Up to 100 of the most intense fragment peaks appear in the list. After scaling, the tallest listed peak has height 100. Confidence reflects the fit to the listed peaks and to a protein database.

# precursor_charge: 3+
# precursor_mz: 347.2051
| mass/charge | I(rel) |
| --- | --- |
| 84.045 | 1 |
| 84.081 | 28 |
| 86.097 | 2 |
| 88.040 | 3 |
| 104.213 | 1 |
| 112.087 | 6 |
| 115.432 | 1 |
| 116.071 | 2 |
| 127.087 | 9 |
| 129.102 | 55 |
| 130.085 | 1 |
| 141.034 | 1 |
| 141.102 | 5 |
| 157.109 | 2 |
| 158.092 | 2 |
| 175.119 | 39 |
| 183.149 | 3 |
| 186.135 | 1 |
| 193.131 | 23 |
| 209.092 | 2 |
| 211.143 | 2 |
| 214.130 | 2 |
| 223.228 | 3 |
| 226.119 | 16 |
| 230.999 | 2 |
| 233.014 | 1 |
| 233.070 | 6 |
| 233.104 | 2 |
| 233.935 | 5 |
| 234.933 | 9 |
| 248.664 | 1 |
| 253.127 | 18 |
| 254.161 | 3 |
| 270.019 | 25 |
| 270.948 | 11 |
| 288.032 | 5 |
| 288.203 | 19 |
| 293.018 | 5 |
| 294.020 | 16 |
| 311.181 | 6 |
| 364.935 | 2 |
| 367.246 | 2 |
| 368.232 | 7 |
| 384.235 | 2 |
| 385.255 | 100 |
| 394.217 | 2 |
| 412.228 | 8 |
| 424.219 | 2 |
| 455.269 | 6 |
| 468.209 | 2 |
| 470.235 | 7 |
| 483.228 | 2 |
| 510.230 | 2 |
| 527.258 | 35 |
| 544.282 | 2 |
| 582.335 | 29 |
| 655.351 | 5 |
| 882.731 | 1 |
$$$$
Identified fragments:
- 175.119: y1 +R
- 288.203: y2 +L
- 385.255: y3 +P
- 193.131: y3++
- 214.130: b1 +[+57.0215]-R
- 311.181: b2 +P
- 412.228: b3 +T
- 527.258: b4 +D
- 655.351: b5 +K
- 157.109: y1-H2O
- 158.092: y1-NH3
- 367.246: y3-H2O
- 368.232: y3-NH3
- 248.664: y4-NH3++
- 394.217: b3-H2O
- 510.230: b4-NH3
- 186.135: a1
- 384.235: a3
- 183.149: internal PL-CO
- 211.143: internal PL
- 84.081: imm. K-NH3
- 86.097: imm. L/I
- 88.040: imm. D
- 112.087: imm. R-NH3
Peptide call: [+57.0215]-RPTDKPLR (prob. 0.90)
Modifications: carbamidomethylation on the N-terminus
Elemental formula: C44H78N16O13
Precursor mass error: +0.0 ppm
Matched intensity: 54%
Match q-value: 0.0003
Observed mass: 1038.593 Da
Residues the ladder does not order: none

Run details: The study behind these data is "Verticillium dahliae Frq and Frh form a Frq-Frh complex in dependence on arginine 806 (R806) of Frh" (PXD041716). The sample was obtained from Verticillium dahliae JR2. Cleaved with trypsin. The experiment used Q Exactive HF as its mass spectrometer. Fragments with a clear isotope pattern were recalculated as singly charged ions.